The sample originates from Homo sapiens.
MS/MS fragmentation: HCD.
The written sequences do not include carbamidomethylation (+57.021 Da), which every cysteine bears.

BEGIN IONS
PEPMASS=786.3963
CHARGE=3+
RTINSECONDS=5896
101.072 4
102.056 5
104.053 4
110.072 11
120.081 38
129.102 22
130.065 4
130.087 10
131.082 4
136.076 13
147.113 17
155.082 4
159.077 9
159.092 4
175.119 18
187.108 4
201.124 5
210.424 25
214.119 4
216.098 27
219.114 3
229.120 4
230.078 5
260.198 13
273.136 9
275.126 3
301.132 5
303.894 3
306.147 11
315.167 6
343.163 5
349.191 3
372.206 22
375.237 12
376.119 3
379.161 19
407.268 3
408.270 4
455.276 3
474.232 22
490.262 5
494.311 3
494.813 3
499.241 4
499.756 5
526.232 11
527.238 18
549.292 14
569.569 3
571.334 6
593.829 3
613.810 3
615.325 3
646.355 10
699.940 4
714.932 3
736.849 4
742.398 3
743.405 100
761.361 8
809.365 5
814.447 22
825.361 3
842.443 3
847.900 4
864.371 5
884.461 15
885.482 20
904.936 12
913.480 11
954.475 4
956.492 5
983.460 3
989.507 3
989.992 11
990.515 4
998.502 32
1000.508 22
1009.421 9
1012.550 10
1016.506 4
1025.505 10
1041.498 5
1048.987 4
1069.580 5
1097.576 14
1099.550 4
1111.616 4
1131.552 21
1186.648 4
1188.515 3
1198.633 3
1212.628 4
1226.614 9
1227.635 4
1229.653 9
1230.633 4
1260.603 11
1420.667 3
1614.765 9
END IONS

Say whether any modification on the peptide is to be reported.
Modifications to report: none.

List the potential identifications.
LRGQTGGDVNVEMDAAPGVDLSR
Estimated confidence: 90%

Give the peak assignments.
101.072 (Imm-Q), 102.056 (Imm-E), 104.053 (Imm-M), 131.082 (int. TG-CO), 155.082 (int. PG), 159.077 (int. TG), 175.119 (y1), 201.124 (int. LS), 214.119 (int. VN), 216.098 (int. TGG), 229.120 (int. VE), 230.078 (int. GGD), 315.167 (y6-NH3++), 343.163 (int. NVE), 372.206 (y7++), 375.237 (y3), 376.119 (int. EMD), 455.276 (b4), 490.262 (y4), 499.756 (b10++), 549.292 (b11++), 613.810 (b12++), 646.355 (y6), 736.849 (b14++), 743.405 (y7), 814.447 (y8), 847.900 (b17-NH3++), 884.461 (b9), 885.482 (y9), 998.502 (b10), 1000.508 (y10), 1069.580 (a11), 1097.576 (b11), 1131.552 (y11), 1226.614 (b12), 1260.603 (y12), 1614.765 (b16)

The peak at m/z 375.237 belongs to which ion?
m/z 375.237, ion y3, the last 3 residues (LSR), charge 1+.

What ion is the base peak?
Assignment for m/z 743.405: y7, i.e. the last 7 residues (PGVDLSR), charge 1+.

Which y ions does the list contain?
y1, y3, y4, y6, y7, y8, y9, y10, y11 and y12.

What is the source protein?
Keratin, type I cytoskeletal 16 (KRT16, P08779), residues 262 to 284.